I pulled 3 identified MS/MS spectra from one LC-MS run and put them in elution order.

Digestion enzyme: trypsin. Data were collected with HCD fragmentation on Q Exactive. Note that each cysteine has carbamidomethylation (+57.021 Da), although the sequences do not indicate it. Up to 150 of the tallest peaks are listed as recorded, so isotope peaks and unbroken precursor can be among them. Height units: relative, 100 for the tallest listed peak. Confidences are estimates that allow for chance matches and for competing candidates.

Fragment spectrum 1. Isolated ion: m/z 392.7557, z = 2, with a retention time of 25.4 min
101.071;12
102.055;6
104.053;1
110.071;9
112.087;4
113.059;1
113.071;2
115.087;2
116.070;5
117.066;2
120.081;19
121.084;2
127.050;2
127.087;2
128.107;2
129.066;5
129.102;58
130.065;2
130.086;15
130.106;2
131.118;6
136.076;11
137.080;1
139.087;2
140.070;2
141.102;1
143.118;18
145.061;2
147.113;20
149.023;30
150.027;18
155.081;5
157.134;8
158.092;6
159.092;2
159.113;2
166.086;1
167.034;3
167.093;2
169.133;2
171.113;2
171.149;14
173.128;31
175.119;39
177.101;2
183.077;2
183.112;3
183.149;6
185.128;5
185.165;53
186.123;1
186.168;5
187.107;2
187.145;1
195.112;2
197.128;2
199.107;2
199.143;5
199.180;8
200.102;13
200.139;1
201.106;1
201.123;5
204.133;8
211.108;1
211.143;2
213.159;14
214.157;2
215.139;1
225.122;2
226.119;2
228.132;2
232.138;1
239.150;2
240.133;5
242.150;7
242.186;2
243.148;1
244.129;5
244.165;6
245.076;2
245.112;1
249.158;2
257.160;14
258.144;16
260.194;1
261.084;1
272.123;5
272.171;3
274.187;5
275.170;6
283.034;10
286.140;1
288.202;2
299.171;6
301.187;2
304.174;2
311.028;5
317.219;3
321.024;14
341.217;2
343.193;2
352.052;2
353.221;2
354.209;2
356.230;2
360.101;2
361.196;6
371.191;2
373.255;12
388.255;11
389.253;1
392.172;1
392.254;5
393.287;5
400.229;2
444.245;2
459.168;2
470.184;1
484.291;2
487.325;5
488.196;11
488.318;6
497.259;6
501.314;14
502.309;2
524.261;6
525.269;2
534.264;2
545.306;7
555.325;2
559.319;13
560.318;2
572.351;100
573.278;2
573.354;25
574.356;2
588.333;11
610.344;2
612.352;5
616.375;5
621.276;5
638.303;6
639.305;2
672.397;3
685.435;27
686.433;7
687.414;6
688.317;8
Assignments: 175.119 -> y1; 274.187 -> y2; 373.255 -> y3; 501.314 -> y4; 572.351 -> y5; 685.435 -> y6; 213.159 -> b2; 158.092 -> y1-NH3; 257.160 -> y2-NH3; 356.230 -> y3-NH3; 484.291 -> y4-NH3; 555.325 -> y5-NH3; 185.165 -> a2; 299.171 -> int. AQV; 101.071 -> imm Q; 112.087 -> imm R-NH3; 186.168 -> a2 13C; 573.354 -> y5 13C; 574.356 -> y5 13C2; 686.433 -> y6 13C
Proposed sequence: VLAQVVR - 0.99

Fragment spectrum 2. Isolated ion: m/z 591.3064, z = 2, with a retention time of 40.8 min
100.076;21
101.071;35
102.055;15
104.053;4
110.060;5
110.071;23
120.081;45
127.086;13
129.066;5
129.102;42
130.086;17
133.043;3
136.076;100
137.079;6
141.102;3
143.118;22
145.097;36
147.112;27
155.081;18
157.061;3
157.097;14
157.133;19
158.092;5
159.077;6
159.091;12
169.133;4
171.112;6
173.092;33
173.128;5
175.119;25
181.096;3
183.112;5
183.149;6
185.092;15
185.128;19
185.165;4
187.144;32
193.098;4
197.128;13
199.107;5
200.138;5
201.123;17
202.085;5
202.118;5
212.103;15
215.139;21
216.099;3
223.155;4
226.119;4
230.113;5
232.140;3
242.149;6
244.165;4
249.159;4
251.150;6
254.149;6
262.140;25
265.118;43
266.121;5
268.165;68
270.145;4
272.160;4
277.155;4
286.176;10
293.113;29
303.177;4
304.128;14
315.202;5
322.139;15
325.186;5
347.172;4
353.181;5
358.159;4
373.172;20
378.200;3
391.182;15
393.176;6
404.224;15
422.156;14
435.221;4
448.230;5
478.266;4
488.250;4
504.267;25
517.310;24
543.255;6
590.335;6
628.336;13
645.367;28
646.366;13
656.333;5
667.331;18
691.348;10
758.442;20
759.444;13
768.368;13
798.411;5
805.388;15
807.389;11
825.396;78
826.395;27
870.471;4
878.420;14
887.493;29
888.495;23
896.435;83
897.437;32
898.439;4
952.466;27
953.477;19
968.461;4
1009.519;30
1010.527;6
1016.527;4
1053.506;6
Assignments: 147.112 -> y1; 262.140 -> y2; 391.182 -> y3; 504.267 -> y4; 667.331 -> y5; 825.396 -> y7; 896.435 -> y8; 1009.519 -> y9; 173.092 -> b2; 286.176 -> b3; 129.102 -> y1-H2O; 130.086 -> y1-NH3; 373.172 -> y3-H2O; 807.389 -> y7-H2O; 878.420 -> y8-H2O; 155.081 -> b2-H2O; 268.165 -> b3-H2O; 145.097 -> a2; 101.071 -> int. AG-CO; 129.066 -> int. AG; 157.133 -> int. LA-CO; 159.077 -> int. GT; 185.128 -> int. LA; 187.144 -> int. TL-CO; 197.128 -> int. TL-H2O; 212.103 -> int. AGT-H2O; 215.139 -> int. TL; 230.113 -> int. AGT; 242.149 -> int. LAG; 249.159 -> int. YL-CO; 265.118 -> int. TY; 277.155 -> int. YL; 304.128 -> int. GTY-H2O; 322.139 -> int. GTY; 358.159 -> int. LED; 378.200 -> int. TYL; 393.176 -> int. AGTY; 435.221 -> int. GTYL; 102.055 -> imm E; 136.076 -> imm Y; 137.079 -> imm Y 13C; 266.121 -> int. TY 13C; 826.395 -> y7 13C; 897.437 -> y8 13C; 898.439 -> y8 13C2; 1010.527 -> y9 13C
Proposed sequence: ATLAGTYLEDK - 0.99

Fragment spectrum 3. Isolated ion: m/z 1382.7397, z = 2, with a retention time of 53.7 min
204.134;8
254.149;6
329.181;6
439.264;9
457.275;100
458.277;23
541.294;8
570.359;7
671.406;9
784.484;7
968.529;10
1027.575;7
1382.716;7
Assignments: 204.134 -> y2; 457.275 -> y5; 570.359 -> y6; 671.406 -> y7; 784.484 -> y8; 1027.575 -> y11; 541.294 -> b5; 968.529 -> b9; 254.149 -> int. PGV; 329.181 -> int. QLS; 458.277 -> y5 13C
Proposed sequence: ALLDQLSQVVADQLENGGEITLPGVGK - 0.90